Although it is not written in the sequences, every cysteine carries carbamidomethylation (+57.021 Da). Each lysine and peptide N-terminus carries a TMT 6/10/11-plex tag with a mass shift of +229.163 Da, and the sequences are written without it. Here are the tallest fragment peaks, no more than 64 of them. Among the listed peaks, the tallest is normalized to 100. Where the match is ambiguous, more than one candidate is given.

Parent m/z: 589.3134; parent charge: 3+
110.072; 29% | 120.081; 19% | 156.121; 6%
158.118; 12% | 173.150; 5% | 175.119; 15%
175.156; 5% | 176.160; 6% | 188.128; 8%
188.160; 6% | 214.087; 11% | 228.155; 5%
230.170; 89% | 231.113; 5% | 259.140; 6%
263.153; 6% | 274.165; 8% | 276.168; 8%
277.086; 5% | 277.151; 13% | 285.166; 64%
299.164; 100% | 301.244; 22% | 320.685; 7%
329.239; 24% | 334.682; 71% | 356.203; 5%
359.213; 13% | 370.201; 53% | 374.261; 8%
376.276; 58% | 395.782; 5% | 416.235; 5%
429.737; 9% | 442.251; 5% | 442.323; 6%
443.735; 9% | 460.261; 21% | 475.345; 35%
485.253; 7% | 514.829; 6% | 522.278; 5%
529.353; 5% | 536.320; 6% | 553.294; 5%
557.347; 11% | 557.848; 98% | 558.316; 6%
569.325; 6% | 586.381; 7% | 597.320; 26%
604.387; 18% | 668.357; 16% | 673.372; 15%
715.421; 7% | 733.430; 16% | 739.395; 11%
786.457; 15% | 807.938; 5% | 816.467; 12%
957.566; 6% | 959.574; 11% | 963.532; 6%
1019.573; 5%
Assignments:
* 376.28 = y_1 +K
* 475.35 = y_2 +V
* 604.39 = y_3 +E
* 733.43 = y_4 +E
* 359.21 = b_1 +E
* 460.26 = b_2 +T
* 597.32 = b_3 +H
* 299.16 = b_3(2+)
* 668.36 = b_4 +A
* 334.68 = b_4(2+)
* 739.40 = b_5 +A
* 370.20 = b_5(2+)
* 443.74 = b_6(2+) +F
* 586.38 = y_3-H2O
* 715.42 = y_4-H2O
* 816.47 = y_5-CH4SO
* 963.53 = y_6-CH4SO
* 442.25 = b_2-H2O
* 569.33 = a_3
* 277.09 = internal M(ox)E
* 110.07 = H immonium
* 120.08 = F immonium
* 230.17 = intact tag
Call: ETHAAFM(ox)EEVK
P(correct): 0.99
PTMs: oxidation on M7; Molecular formula: C72[13C]8H126N16[15N]2O24S; Calculated mass: 1764.9122 Da; Mass error: +3.5 ppm; Explained intensity: 57%; Observed mass: 1764.918 Da; Residues the ladder does not order: none

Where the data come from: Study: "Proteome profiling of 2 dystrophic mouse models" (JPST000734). The sample derives from Mus musculus. Recorded for this sample: strain: C57BL/6 background; material: tibialis anterior muscle; health: mixed: healthy and Duchenne muscular dystrophy models; time: 16 weeks of age; multiplexed genotypes: wild type, mdx, mdx52 (3 mice each); fraction: IEF fraction 64. The protease used was trypsin. Which instrument and fragmentation? Q Exactive and HCD.